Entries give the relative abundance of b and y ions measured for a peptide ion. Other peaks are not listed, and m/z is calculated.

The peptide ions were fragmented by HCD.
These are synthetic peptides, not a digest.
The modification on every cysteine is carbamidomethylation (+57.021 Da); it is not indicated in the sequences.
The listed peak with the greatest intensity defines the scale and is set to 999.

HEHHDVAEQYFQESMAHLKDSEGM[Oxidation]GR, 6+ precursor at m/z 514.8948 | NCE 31
* 175.12 -> 69 y1;
* 232.14 -> 29 y2;
* 267.11 -> 70 b2;
* 328.63 -> 346 b5 2+;
* 378.16 -> 355 b6 2+;
* 379.18 -> 47 y3;
* 382.52 -> 19 y10 3+;
* 404.17 -> 32 b3;
* 406.20 -> 22 y11 3+;
* 413.68 -> 468 b7 2+;
* 436.20 -> 138 y4;
* 448.20 -> 69 y8 2+;
* 449.88 -> 22 y12 3+;
* 478.20 -> 686 b8 2+;
* 478.89 -> 105 y13 3+;
* 504.74 -> 41 y9 2+;
* 521.90 -> 55 y14 3+;
* 542.23 -> 999 b9 2+;
* 564.59 -> 31 y15 3+;
* 565.24 -> 58 y5;
* 573.27 -> 128 y10 2+;
* 608.79 -> 145 y11 2+;
* 613.61 -> 79 y16 3+;
* 623.77 -> 157 b10 2+;
* 652.27 -> 95 y6;
* 656.25 -> 69 b5;
* 674.31 -> 49 y12 2+;
* 717.83 -> 224 y13 2+;
* 755.32 -> 104 b6;
* 767.30 -> 120 y7;
* 773.35 -> 47 b19 3+;
* 782.35 -> 249 y14 2+;
* 826.36 -> 66 b7;
* 846.38 -> 45 y15 2+;
* 895.39 -> 58 y8;
* 955.40 -> 109 b8;
* 1008.48 -> 37 y9;
* 1083.46 -> 32 b9

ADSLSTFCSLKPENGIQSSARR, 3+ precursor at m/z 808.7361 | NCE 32
* 175.12 -> 195 y1;
* 187.07 -> 166 b2;
* 274.10 -> 397 b3;
* 387.19 -> 59 b4;
* 437.75 -> 31 y8 2+;
* 474.22 -> 34 b5;
* 494.77 -> 53 y9 2+;
* 559.29 -> 36 y10 2+;
* 607.82 -> 456 y11 2+;
* 671.86 -> 215 y12 2+;
* 728.40 -> 153 y13 2+;
* 771.92 -> 343 y14 2+;
* 851.94 -> 595 y15 2+;
* 925.47 -> 526 y16 2+;
* 975.99 -> 447 y17 2+;
* 988.53 -> 38 y9;
* 1019.51 -> 999 y18 2+;
* 1076.05 -> 116 y19 2+;
* 1119.57 -> 107 y20 2+;
* 1177.08 -> 42 y21 2+;
* 1214.62 -> 95 y11

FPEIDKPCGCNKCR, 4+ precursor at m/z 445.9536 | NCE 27
* 175.12 -> 43 y1;
* 232.13 -> 8 y3 2+;
* 245.13 -> 56 b2;
* 335.15 -> 73 y2;
* 351.15 -> 73 y8 3+;
* 374.17 -> 19 b3;
* 393.84 -> 54 y9 3+;
* 397.67 -> 22 y6 2+;
* 432.19 -> 64 y10 3+;
* 463.24 -> 23 y3;
* 469.88 -> 240 y11 3+;
* 477.69 -> 64 y7 2+;
* 487.26 -> 9 b4;
* 512.90 -> 255 y12 3+;
* 526.22 -> 408 y8 2+;
* 545.25 -> 999 y13 3+;
* 577.29 -> 18 y4;
* 590.26 -> 135 y9 2+;
* 602.28 -> 19 b5;
* 647.78 -> 249 y10 2+;
* 704.32 -> 256 y11 2+;
* 768.84 -> 173 y12 2+;
* 794.34 -> 41 y6;
* 954.37 -> 14 y7;
* 1051.42 -> 61 y8

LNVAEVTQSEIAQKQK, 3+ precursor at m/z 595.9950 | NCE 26
* 147.11 -> 14 y1;
* 228.13 -> 530 b2;
* 275.17 -> 20 y2;
* 327.20 -> 115 b3;
* 398.24 -> 18 b4;
* 403.27 -> 22 y3;
* 527.28 -> 4 b5;
* 530.29 -> 23 y9 2+;
* 531.32 -> 21 y4;
* 580.82 -> 149 y10 2+;
* 602.36 -> 39 y5;
* 630.35 -> 225 y11 2+;
* 694.87 -> 508 y12 2+;
* 715.45 -> 31 y6;
* 730.39 -> 999 y13 2+;
* 779.93 -> 797 y14 2+;
* 836.95 -> 349 y15 2+;
* 844.49 -> 17 y7;
* 931.52 -> 58 y8;
* 1059.58 -> 16 y9;
* 1160.63 -> 38 y10

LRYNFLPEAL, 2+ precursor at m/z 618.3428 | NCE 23
* 132.10 -> 50 y1;
* 203.14 -> 125 y2;
* 270.19 -> 10 b2;
* 332.18 -> 6 y3;
* 347.69 -> 5 b5 2+;
* 404.23 -> 38 b6 2+;
* 429.23 -> 572 y4;
* 452.76 -> 42 b7 2+;
* 517.28 -> 96 b8 2+;
* 542.32 -> 43 y5;
* 547.30 -> 12 b4;
* 552.80 -> 164 b9 2+;
* 561.80 -> 14 y9 2+;
* 694.37 -> 82 b5;
* 807.45 -> 999 b6;
* 1033.55 -> 246 b8;
* 1104.58 -> 116 b9;
* 1122.59 -> 6 y9

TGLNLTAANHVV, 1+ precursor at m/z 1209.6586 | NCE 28
* 354.21 -> 206 y3;
* 468.26 -> 272 y4;
* 539.29 -> 223 y5;
* 610.33 -> 208 y6;
* 711.38 -> 139 y7;
* 742.41 -> 162 b8;
* 856.45 -> 141 b9;
* 993.51 -> 999 b10;
* 1092.58 -> 973 b11

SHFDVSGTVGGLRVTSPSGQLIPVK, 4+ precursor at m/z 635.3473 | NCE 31
* 147.11 -> 344 y1;
* 225.10 -> 362 b2;
* 246.18 -> 71 y2;
* 337.15 -> 30 b6 2+;
* 343.23 -> 999 y3;
* 372.17 -> 139 b3;
* 416.19 -> 53 b8 2+;
* 456.32 -> 161 y4;
* 469.79 -> 201 y9 2+;
* 487.19 -> 138 b4;
* 513.30 -> 73 y10 2+;
* 569.40 -> 151 y5;
* 586.26 -> 249 b5;
* 614.64 -> 25 b19 3+;
* 657.33 -> 51 b20 3+;
* 657.33 -> 51 b13 2+;
* 673.29 -> 107 b6;
* 697.46 -> 37 y6;
* 706.87 -> 26 b14 2+;
* 730.32 -> 111 b7;
* 754.48 -> 110 y7;
* 757.39 -> 110 b15 2+;
* 776.46 -> 117 y15 2+;
* 800.91 -> 179 b16 2+;
* 804.98 -> 744 y16 2+;
* 831.36 -> 256 b8;
* 841.51 -> 82 y8;
* 849.43 -> 65 b17 2+;
* 854.51 -> 104 y17 2+;
* 892.95 -> 32 b18 2+;
* 930.43 -> 28 b9;
* 938.57 -> 56 y9;
* 985.49 -> 114 b20 2+

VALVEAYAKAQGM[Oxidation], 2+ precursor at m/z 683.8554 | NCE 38
* 166.05 -> 158 y1;
* 171.11 -> 999 b2;
* 223.07 -> 246 y2;
* 284.20 -> 833 b3;
* 351.13 -> 62 y3;
* 383.27 -> 46 b4;
* 392.69 -> 7 y7 2+;
* 422.17 -> 92 y4;
* 473.27 -> 3 b9 2+;
* 512.31 -> 13 b5;
* 550.27 -> 220 y5;
* 583.34 -> 16 b6;
* 621.30 -> 201 y6;
* 634.32 -> 148 y12 2+;
* 746.41 -> 4 b7;
* 784.37 -> 125 y7;
* 817.45 -> 4 b8;
* 855.40 -> 112 y8;
* 984.45 -> 97 y9;
* 1016.58 -> 8 b10;
* 1083.51 -> 31 y10;
* 1144.64 -> 4 b11

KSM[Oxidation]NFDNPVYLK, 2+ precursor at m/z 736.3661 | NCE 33
* 147.11 -> 510 y1;
* 216.13 -> 60 b2;
* 260.20 -> 510 y2;
* 423.26 -> 393 y3;
* 427.18 -> 170 b7 2+;
* 475.71 -> 139 b8 2+;
* 619.38 -> 249 y5;
* 733.42 -> 104 y6;
* 739.31 -> 176 b6;
* 853.35 -> 999 b7;
* 1049.47 -> 275 b9;
* 1109.56 -> 62 y9;
* 1212.54 -> 97 b10

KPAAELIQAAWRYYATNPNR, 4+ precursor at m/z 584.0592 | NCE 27
* 175.12 -> 23 y1;
* 193.61 -> 42 y3 2+;
* 226.15 -> 16 b2;
* 289.16 -> 13 y2;
* 301.16 -> 34 y5 2+;
* 305.68 -> 22 b6 2+;
* 362.22 -> 44 b7 2+;
* 368.23 -> 12 b4;
* 386.21 -> 284 y3;
* 426.25 -> 58 b8 2+;
* 461.77 -> 38 b9 2+;
* 471.23 -> 14 y11 3+;
* 497.27 -> 140 b5;
* 500.26 -> 132 y4;
* 537.60 -> 15 y13 3+;
* 577.79 -> 37 y9 2+;
* 601.31 -> 109 y5;
* 610.36 -> 999 b6;
* 611.99 -> 18 b16 3+;
* 668.38 -> 49 b12 2+;
* 670.83 -> 283 y10 2+;
* 672.34 -> 77 y6;
* 703.36 -> 17 y18 3+;
* 706.35 -> 445 y11 2+;
* 720.37 -> 18 b19 3+;
* 723.44 -> 381 b7;
* 741.87 -> 966 y12 2+;
* 749.91 -> 99 b13 2+;
* 805.89 -> 964 y13 2+;
* 831.44 -> 63 b14 2+;
* 851.50 -> 79 b8;
* 862.44 -> 30 y14 2+;
* 866.96 -> 100 b15 2+;
* 917.49 -> 24 b16 2+;
* 922.54 -> 22 b9